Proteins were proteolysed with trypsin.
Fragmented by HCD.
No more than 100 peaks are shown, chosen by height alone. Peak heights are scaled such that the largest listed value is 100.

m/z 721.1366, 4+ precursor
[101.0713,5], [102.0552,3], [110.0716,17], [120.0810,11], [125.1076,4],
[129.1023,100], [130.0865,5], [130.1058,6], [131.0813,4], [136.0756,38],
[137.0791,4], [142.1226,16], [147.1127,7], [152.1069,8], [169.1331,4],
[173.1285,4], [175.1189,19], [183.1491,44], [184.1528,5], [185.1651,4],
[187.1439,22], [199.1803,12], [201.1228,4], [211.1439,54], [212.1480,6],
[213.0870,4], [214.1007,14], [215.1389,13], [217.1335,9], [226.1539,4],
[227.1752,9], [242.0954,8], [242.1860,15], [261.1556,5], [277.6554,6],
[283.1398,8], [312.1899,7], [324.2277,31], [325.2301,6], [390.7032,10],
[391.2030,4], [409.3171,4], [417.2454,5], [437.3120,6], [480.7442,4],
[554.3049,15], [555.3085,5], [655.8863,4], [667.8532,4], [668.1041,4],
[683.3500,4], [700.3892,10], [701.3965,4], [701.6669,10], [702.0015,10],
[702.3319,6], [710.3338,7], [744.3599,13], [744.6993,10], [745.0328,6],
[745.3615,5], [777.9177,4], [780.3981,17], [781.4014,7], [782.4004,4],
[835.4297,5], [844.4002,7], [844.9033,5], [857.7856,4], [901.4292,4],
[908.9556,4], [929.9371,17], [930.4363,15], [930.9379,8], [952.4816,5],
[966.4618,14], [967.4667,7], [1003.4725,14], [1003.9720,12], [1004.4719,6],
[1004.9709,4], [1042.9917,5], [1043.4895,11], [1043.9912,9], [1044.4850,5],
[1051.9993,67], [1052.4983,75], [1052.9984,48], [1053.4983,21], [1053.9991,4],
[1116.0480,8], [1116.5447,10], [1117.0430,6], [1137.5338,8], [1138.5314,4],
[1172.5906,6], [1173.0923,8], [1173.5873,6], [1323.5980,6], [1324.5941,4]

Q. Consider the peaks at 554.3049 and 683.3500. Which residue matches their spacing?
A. Observed difference: 129.0451. Matching residue: glutamate (E). Residue mass: 129.0426.

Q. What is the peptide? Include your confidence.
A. LTPLILKPFGNSISRYN[Deamidated]GEPEHIER, almost certain

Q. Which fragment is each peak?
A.
imm. E 102.0552
imm. H 110.0716
imm. F 120.0810
imm. Y 136.0756
imm. Y+i 137.0791
int(SI-CO) 173.1285
y1 175.1189
int(PL-CO) 183.1491
int(PL-CO)+i 184.1528
a2 187.1439
int(LI-CO) 199.1803
int(SI) 201.1228
int(PL) 211.1439
int(PL)+i 212.1480
b2 215.1389
int(KP) 226.1539
int(LI) 227.1752
int(LK) 242.1860
y4^2 277.6554
b3 312.1899
int(PLI) 324.2277
int(PLI)+i 325.2301
y6^2 390.7032
y6^2+i 391.2030
y3 417.2454
int(PLIL) 437.3120
y4 554.3049
y4+i 555.3085
y5 683.3500
y18^3 701.6669
y18^3+i 702.0015
y18^3+2i 702.3319
y6 780.3981
y6+i 781.4014
y6+2i 782.4004
y14^2 844.4002
y14^2+i 844.9033
y15^2 901.4292
y16^2 929.9371
y16^2+i 930.4363
y16^2+2i 930.9379
y8 966.4618
y8+i 967.4667
y17^2 1003.4725
y17^2+i 1003.9720
y17^2+2i 1004.4719
y17^2+3i 1004.9709
y18-H2O^2 1042.9917
y18-NH3^2 1043.4895
y18-NH3^2+i 1043.9912
y18-NH3^2+2i 1044.4850
y18^2 1051.9993
y18^2+i 1052.4983
y18^2+2i 1052.9984
y18^2+3i 1053.4983
y19^2 1116.0480
y19^2+i 1116.5447
y19^2+2i 1117.0430
y20^2 1172.5906
y20^2+i 1173.0923
y20^2+2i 1173.5873

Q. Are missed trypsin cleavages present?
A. 1 found, after R15.